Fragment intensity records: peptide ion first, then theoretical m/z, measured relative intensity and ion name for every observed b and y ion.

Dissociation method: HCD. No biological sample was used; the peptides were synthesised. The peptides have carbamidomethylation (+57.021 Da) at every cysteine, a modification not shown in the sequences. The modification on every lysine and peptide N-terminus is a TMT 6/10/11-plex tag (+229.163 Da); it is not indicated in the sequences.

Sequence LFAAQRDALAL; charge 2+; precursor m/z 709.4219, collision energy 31
132.102;0.070 (y1)
203.139;0.200 (y2)
316.223;0.040 (y3)
343.254;0.830 (b1)
458.782;0.230 (b6++)
490.323;0.380 (b2)
516.295;0.910 (b7++)
551.814;0.310 (b8++)
561.360;0.310 (b3)
608.356;0.870 (b9++)
632.397;0.270 (b4)
643.875;1.000 (b10++)
658.388;0.060 (y6)
760.456;0.210 (b5)
786.447;0.080 (y7)
857.484;0.150 (y8)
928.521;0.280 (y9)
1075.589;0.640 (y10)
1215.705;0.040 (b9)

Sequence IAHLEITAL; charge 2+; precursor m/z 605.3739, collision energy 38
132.102;0.020 (y1)
203.139;0.030 (y2)
304.187;0.010 (y3)
332.721;0.240 (b4++)
343.254;0.040 (b1)
397.242;1.000 (b5++)
414.291;0.110 (b2)
453.784;0.110 (b6++)
504.308;0.030 (b7++)
539.827;0.020 (b8++)
551.350;0.370 (b3)
664.434;0.070 (b4)
793.477;0.110 (b5)
906.561;0.010 (b6)

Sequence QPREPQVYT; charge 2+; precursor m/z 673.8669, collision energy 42
120.066;0.061 (y1)
283.129;0.146 (y2)
358.229;0.927 (b1)
370.716;0.183 (b4++)
419.243;0.146 (b5++)
455.282;0.049 (b2)
483.272;1.000 (b6++)
532.806;0.195 (b7++)
607.309;0.073 (y5)
611.383;0.098 (b3)
614.338;0.073 (b8++)
740.425;0.073 (b4)
837.478;0.085 (b5)
892.452;0.037 (y7)
965.537;0.305 (b6)
989.505;0.366 (y8)
1064.605;0.085 (b7)

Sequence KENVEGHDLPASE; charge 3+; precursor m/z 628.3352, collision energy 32
148.060;0.020 (y1)
235.092;0.090 (y2)
306.130;0.020 (y3)
403.182;0.240 (y4)
415.760;0.010 (b3++)
465.295;0.010 (b4++)
516.266;0.020 (y5)
529.816;0.060 (b5++)
558.327;0.070 (b6++)
626.856;0.070 (b7++)
684.370;1.000 (b8++)
740.912;0.350 (b9++)
789.438;0.010 (b10++)
824.957;0.010 (b11++)
1115.646;0.010 (b6)

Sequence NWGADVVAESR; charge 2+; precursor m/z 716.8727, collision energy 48
175.119;0.590 (y1)
262.151;0.830 (y2)
344.213;0.740 (b1)
391.194;0.060 (y3)
462.231;0.090 (y4)
530.292;0.140 (b2)
561.299;0.050 (y5)
587.314;0.210 (b3)
658.351;0.100 (b4)
660.367;0.300 (y6)
773.378;1.000 (b5)
775.394;0.050 (y7)
872.446;0.140 (b6)
903.453;0.050 (y9)
971.515;0.020 (b7)
1089.532;0.030 (y10)

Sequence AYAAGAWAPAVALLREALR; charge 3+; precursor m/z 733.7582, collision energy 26
175.119;0.120 (y1)
301.207;0.080 (b1)
359.240;0.050 (y3)
464.271;0.050 (b2)
488.283;0.020 (y4)
535.308;0.050 (b3)
604.877;0.040 (y11++)
606.345;0.040 (b4)
640.396;0.030 (y12++)
663.366;0.030 (b5)
733.436;1.000 (y13++)
768.954;0.010 (y14++)
797.465;0.070 (y15++)
832.983;0.090 (y16++)
856.496;0.020 (b15++)
868.502;0.100 (y17++)
920.483;0.060 (b7)
921.017;0.100 (b16++)
941.589;0.010 (y8)
950.034;0.140 (y18++)
956.536;0.040 (b17++)
991.520;0.120 (b8)
1013.078;0.170 (b18++)

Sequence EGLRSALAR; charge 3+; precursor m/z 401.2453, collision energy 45
175.119;1.000 (y1)
246.156;0.240 (y2)
337.209;0.010 (y6++)
343.213;0.290 (b4++)
359.213;0.470 (b1)
386.729;0.150 (b5++)
393.751;0.020 (y7++)
416.234;0.870 (b2)
422.248;0.170 (b6++)
430.277;0.220 (y4)
478.790;0.010 (b7++)
517.309;0.420 (y5)
529.318;0.200 (b3)
772.451;0.060 (b5)
843.489;0.040 (b6)

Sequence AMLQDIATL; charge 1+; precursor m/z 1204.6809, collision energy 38
301.207;0.500 (b1)
432.248;0.680 (b2)
545.332;0.300 (b3)
673.390;0.160 (b4)
788.417;1.000 (b5)
901.501;0.110 (b6)
972.539;0.060 (b7)

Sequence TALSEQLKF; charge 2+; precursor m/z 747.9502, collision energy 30
331.218;0.281 (b1)
402.255;0.316 (b2)
515.339;0.316 (b3)
523.344;0.246 (y2)
602.371;0.123 (b4)
636.428;0.140 (y3)
665.411;1.000 (b8++)
731.414;0.228 (b5)
764.487;0.211 (y4)
859.472;0.175 (b6)
893.529;0.105 (y5)
972.556;0.175 (b7)
980.561;0.316 (y6)
1093.646;0.175 (y7)
1164.683;0.211 (y8)

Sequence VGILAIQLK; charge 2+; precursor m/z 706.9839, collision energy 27
329.239;0.990 (b1)
376.276;0.750 (y1)
386.260;0.210 (b2)
489.360;0.530 (y2)
499.344;0.910 (b3)
612.428;0.900 (b4)
617.418;0.850 (y3)
683.465;0.890 (b5)
730.502;0.750 (y4)
796.549;0.690 (b6)
801.540;0.850 (y5)
914.624;0.930 (y6)
924.608;0.440 (b7)
1027.708;0.130 (y7)
1037.692;0.460 (b8)
1084.729;1.000 (y8)

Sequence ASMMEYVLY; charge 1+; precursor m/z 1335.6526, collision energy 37
301.207;0.190 (b1)
388.239;0.320 (b2)
519.280;0.410 (b3)
650.320;0.380 (b4)
779.363;1.000 (b5)
942.426;0.460 (b6)
1041.495;0.100 (b7)

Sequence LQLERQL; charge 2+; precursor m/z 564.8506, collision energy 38
132.102;0.080 (y1)
260.160;0.080 (y2)
343.254;0.480 (b1)
416.262;0.380 (y3)
435.274;1.000 (b5++)
471.313;0.760 (b2)
499.303;0.220 (b6++)
545.304;0.110 (y4)
584.397;0.610 (b3)
658.388;0.150 (y5)
713.440;0.660 (b4)
786.447;0.370 (y6)
869.541;0.030 (b5)

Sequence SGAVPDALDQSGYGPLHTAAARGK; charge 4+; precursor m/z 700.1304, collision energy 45
317.202;0.090 (b1)
347.544;0.030 (y8+++)
366.240;0.030 (y5++)
374.224;0.130 (b2)
376.276;0.320 (y1)
401.758;0.020 (y6++)
433.297;0.170 (y2)
445.261;0.920 (b3)
452.282;0.070 (y7++)
520.812;0.190 (y8++)
544.329;1.000 (b4)
577.354;0.030 (y9++)
625.880;0.100 (y10++)
654.391;0.170 (y11++)
731.473;0.030 (y5)
735.923;0.030 (y12++)
756.409;0.540 (b6)
764.433;0.090 (y13++)
802.510;0.090 (y6)
807.949;0.060 (y14++)
827.446;0.270 (b7)
903.557;0.180 (y7)
929.492;0.030 (y16++)
940.530;0.040 (b8)
1040.616;0.090 (y8)
1055.557;0.060 (b9)